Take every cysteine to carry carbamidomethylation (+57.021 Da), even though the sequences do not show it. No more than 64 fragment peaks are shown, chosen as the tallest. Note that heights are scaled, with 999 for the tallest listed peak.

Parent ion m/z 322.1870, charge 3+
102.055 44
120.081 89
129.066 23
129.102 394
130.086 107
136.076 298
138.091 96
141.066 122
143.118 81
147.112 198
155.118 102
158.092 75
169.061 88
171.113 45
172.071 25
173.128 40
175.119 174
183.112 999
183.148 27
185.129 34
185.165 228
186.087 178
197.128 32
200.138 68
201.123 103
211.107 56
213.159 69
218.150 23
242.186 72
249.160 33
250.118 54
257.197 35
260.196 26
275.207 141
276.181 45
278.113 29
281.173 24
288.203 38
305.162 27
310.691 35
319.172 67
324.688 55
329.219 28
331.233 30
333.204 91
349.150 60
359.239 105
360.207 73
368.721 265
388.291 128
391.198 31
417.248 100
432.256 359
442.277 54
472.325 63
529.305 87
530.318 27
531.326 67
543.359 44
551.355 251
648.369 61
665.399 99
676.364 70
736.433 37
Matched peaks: {"y(1) +K": 147.112, "y(2) +K": 275.207, "y(3) +L": 388.291, "y(4) +Y": 551.355, "y(4)++": 276.181, "y(5) +N": 665.399, "y(5)++": 333.204, "y(6) +A": 736.433, "y(6)++": 368.721, "y(1)-H2O": 129.102, "y(1)-NH3": 130.086, "y(2)-H2O": 257.197, "y(5)-NH3": 648.369, "y(5)-NH3++": 324.688, "y(6)-NH3++": 360.207, "b(2)-H2O": 211.107, "a(1)": 102.055, "a(2)": 201.123, "ANY internal": 349.150, "NYL internal": 391.198, "imm(Y)": 136.076}
Putative peptide: EVANYLKK (almost certain)
Modified residues: none; Elemental formula: C44H73N11O13; Theoretical neutral mass: 963.5389 Da; Matched intensity: 39%; Neutral mass: 963.539 Da

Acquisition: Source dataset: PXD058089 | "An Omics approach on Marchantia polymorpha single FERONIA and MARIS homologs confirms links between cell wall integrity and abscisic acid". The material is from Marchantia polymorpha. Sample details: run type: fraction series; material: thallus with rhizoids; pooled conditions: Tak-1, Tak-2, Mpfer-1, Mpmri-1; extract: strong cation exchange fractionation; fraction: SCX fraction 8. The proteins were cleaved with trypsin. MS instrument: Q Exactive Plus | fragmentation: HCD.